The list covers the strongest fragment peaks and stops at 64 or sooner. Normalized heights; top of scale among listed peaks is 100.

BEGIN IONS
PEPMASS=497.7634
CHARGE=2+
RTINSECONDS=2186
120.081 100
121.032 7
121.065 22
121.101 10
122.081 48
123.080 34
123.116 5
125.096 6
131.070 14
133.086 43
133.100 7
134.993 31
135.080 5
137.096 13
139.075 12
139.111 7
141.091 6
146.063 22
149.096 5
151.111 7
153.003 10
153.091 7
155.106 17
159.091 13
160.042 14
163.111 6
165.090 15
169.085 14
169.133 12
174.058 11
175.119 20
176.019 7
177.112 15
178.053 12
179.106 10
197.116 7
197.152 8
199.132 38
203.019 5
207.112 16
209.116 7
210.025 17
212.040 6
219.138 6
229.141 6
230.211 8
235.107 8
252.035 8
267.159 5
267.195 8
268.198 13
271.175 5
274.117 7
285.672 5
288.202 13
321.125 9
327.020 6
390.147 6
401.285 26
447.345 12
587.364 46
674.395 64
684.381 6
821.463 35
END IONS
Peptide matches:
1. (+42.01)-MFSWLIR [50%]
2. (+42.01)-MFSWLLR [50%]
The sequence fits with Ile and with Leu.
Measured neutral mass: 993.512 Da
Peaks accounted for (top candidate): imm(F) = 120.081, a1 = 146.063, imm(W) = 159.091, b1 = 174.058, y1 = 175.119, y2-17 = 271.175, y4-17^2 = 285.672, y2 = 288.202, b2 = 321.125, b3-18 = 390.147, y3 = 401.285, y4 = 587.364, y5 = 674.395, y6 = 821.463

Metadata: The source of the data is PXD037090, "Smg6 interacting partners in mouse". The sample analysed here came from Mus musculus. Sample details: material: testis lysate; treatment: immunoprecipitation with anti-SMG6. Digestion protease: trypsin. Measured on LTQ Orbitrap Elite (HCD).